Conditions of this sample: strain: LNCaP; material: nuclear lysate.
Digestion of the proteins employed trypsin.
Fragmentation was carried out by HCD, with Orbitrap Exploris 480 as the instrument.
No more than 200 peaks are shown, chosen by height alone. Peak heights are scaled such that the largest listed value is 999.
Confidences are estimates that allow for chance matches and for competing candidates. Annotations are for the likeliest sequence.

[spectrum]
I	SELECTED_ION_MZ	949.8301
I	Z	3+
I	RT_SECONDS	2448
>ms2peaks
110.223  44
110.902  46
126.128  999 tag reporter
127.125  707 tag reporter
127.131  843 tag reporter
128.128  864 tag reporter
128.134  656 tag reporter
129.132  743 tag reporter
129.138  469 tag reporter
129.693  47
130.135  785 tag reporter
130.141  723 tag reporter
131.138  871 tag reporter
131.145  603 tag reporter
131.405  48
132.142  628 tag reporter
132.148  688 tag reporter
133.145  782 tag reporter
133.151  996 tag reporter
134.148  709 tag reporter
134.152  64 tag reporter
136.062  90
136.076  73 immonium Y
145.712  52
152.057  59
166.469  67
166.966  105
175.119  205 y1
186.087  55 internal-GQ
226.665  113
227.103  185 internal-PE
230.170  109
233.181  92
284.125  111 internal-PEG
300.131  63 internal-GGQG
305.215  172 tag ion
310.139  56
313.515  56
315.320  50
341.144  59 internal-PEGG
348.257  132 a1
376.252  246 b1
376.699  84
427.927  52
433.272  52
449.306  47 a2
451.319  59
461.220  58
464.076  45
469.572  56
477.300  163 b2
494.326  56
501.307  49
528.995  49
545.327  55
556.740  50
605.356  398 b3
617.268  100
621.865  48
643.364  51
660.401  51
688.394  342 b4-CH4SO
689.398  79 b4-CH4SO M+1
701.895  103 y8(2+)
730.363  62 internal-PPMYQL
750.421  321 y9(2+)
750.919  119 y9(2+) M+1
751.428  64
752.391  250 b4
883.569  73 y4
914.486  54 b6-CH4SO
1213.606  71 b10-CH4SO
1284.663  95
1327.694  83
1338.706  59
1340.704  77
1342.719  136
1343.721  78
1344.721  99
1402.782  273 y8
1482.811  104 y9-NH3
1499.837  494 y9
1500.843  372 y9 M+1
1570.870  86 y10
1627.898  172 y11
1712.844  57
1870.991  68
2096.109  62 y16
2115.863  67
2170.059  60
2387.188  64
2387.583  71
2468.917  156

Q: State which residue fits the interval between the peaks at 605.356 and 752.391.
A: Gap of 147.035 observed, consistent with residue mass 147.035 for methionine (M) with oxidation.

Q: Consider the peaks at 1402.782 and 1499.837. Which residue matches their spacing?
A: Observed difference: 97.055. Matching residue: proline (P). Residue mass: 97.053.

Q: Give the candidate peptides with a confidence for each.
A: (tmtpro)-ATQM(ox)PEGGQGAPPMYQLYK(tmtpro)R
Posterior probability: 0.99

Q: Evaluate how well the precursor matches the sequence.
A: m/z (calc) = 949.8308; error = -0.7 ppm.

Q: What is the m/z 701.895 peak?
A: m/z 701.895 is assigned as y8(2+), that is, the last 8 residues (PMYQLYKR), charge 2+.

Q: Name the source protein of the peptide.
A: DNA-dependent protein kinase catalytic subunit (PRKDC, P78527), residues 945 to 964.